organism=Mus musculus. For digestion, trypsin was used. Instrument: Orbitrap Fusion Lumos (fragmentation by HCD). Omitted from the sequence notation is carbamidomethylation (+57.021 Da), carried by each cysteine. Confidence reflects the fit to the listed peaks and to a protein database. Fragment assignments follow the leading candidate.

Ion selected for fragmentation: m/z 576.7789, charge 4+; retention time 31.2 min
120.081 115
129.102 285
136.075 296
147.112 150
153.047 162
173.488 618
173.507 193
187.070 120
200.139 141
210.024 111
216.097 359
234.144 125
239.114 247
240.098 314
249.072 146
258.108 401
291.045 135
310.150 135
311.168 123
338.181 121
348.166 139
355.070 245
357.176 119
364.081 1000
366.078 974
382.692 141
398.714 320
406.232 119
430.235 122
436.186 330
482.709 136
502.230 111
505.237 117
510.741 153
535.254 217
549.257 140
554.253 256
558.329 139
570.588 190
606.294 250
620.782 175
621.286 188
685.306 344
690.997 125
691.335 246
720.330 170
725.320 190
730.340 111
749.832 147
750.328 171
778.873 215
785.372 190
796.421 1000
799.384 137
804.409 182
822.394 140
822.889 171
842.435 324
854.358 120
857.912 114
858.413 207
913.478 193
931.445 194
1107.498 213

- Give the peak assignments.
  120.081: imm. F; 129.102: y1-H2O; 147.112: y1; 216.097: b2; 234.144: y2; 382.692: y7++; 549.257: y5; 554.253: y10++; 621.286: y17+++; 690.997: b19+++; 691.335: b19+++ 13C; 730.340: y13++; 778.873: y14++; 822.394: y15++; 822.889: y15++ 13C; 857.912: y16++; 858.413: y16++ 13C; 931.445: y17++; 1107.498: y10

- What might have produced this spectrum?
  - SQQVFASPSKHPMDSKGEESK (0.99)

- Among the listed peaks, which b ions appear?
  b2 and b19.

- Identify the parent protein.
  Uncharacterized protein KIAA0930 homolog (Q3UE31), residues 138 to 158 (other genes whose proteins hold it: 2).